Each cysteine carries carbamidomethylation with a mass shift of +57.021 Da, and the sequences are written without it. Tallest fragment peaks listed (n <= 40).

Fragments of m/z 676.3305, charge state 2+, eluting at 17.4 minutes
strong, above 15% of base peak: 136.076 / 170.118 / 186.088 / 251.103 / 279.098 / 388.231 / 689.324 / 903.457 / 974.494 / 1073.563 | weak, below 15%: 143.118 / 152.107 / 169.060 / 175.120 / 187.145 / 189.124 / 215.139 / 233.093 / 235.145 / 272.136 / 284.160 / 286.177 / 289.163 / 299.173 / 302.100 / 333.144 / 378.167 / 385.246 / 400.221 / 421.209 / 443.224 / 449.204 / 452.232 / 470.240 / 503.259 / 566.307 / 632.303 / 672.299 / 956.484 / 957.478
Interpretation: DYVAK(+86.04)GEDVNR 90%
Modified residues: hydroxyisobutyrylation on K5; Monoisotopic mass: 1350.6416 Da; Mass error: +3.6 ppm; Matched intensity: 82%; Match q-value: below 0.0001; Source protein: Myotrophin (Mtpn, P62774); Residues: 20-30; Neutral mass: 1350.646 Da; Order not shown by the fragments: D1-Y2
Assignments:
689.324,y6+
251.103,a2+
974.494,y8+
279.098,b2+
903.457,y7+
388.231,y3+
1073.563,y9+
136.076,imm. Y
503.259,y4+
378.167,b3+
175.120,y1+
452.232,y7++
632.303,y5+
286.177,int(AK(+86.04))
289.163,y2+
272.136,y2-NH3+
672.299,y6-NH3+
421.209,a4+
443.224,y7-H2O++
385.246,int(VAK(+86.04))
302.100,int(GED)
956.484,y8-H2O+
449.204,b4+

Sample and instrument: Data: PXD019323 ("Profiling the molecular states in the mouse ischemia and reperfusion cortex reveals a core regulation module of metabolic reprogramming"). Sample organism: Mus musculus. The enzyme used for digestion was trypsin. How were the spectra acquired? On Q Exactive Plus, using HCD.